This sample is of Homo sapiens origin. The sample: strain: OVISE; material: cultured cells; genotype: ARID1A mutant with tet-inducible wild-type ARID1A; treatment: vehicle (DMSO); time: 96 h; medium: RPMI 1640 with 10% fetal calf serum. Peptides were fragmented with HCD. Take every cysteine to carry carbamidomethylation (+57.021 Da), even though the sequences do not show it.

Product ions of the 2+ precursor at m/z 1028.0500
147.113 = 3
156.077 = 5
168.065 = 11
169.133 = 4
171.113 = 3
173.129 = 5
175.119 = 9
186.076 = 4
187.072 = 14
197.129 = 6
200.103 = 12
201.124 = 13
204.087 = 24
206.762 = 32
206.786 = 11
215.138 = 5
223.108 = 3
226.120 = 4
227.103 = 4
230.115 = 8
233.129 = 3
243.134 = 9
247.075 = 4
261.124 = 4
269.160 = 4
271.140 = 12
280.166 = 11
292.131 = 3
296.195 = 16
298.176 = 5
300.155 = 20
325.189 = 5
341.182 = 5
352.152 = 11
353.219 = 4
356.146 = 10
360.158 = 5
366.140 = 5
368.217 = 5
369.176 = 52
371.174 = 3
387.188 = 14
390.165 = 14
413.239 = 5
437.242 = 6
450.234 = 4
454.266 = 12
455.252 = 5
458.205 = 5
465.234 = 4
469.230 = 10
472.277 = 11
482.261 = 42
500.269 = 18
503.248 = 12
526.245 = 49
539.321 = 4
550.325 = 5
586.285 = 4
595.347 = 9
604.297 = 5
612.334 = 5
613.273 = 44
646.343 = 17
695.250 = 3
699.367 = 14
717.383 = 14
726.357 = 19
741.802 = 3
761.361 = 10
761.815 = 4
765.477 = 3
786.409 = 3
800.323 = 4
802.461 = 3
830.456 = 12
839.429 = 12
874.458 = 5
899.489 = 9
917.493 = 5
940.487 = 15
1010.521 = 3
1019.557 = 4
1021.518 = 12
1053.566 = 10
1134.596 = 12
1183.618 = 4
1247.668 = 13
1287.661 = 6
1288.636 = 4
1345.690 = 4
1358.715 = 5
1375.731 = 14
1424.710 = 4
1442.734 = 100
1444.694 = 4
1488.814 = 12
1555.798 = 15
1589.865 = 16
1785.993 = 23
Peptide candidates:
  GELSIIPYEITLLSPCLH 99%
PTMs: only the fixed ones
Calculated mass: 2054.0758 Da
Matched intensity: 53%
From protein: Lysine--tRNA ligase (KARS1, Q15046)
Taxon: Homo sapiens
Measured neutral mass: 2054.085 Da
Residues whose order the peaks leave open: G1-E2, Y8-E9, P15-C16
Fragment matches: y12 (1442.734) | b4-H2O (369.176) | y4 (526.245) | y5 (613.273) | b5-H2O (482.261) | b3 (300.155) | y6 (726.357) | b5 (500.269) | y8 (940.487) | y13 (1555.798) | internal-PYE (390.165) | b4 (387.188) | b2 (187.072) | internal-PYEITL (717.383) | internal-LS (201.124) | y7 (839.429) | internal-IPYE (503.248) | a5 (472.277) | internal-LSP-H2O (280.166) | y9 (1053.566) | b6-H2O (595.347) | internal-EL (243.134) | internal-IT-H2O (197.129) | internal-IT (215.138) | internal-PYEIT (604.297) | y1 (156.077) | internal-LS-CO (173.129) | internal-LSPC (458.205) | internal-LSP (298.176) | y11 (1345.690) | internal-PY (261.124) | y2 (269.160) | y12-H2O (1424.710) | internal-PCL (371.174) | internal-PY-CO (233.129)